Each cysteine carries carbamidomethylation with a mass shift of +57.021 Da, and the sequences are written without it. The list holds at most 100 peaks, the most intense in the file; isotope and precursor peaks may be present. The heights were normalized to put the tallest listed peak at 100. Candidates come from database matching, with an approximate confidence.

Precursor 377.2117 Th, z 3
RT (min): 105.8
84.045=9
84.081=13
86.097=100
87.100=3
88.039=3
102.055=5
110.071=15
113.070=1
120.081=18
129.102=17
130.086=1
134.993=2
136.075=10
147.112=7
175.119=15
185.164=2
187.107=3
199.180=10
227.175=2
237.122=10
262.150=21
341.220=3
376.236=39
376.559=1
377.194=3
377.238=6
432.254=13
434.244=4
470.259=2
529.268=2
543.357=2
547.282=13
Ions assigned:
y1 175.119
y2 262.150
y4 432.254
y5 547.282
b2 227.175
b3 341.220
b4 470.259
y5-H2O 529.268
a2 199.180
immonium E-H2O 84.045
immonium L/I 86.097
immonium D 88.039
immonium E 102.055
immonium L/I 13C 87.100
Peptide candidates:
#1 IINEIDGISR (near certain, 99%)
Modified residues: none; Error: -0.5 ppm; Cleavages seen: 7 of 9; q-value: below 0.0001; Neutral mass: 1128.613 Da; Residues the ladder does not order: G7-I8

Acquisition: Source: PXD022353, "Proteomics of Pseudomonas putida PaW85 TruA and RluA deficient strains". Organism(s): Pseudomonas putida KT2440. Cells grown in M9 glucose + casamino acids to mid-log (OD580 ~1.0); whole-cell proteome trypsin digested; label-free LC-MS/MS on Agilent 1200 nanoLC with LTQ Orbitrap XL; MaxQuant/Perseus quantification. The sample: strain: PaW85 (KT2440 isogenic); material: whole cells; genotype: wild type; medium: M9 glucose + casamino acids; time: mid-log phase. Proteolytic enzyme: trypsin. Source instrument: LTQ Orbitrap XL.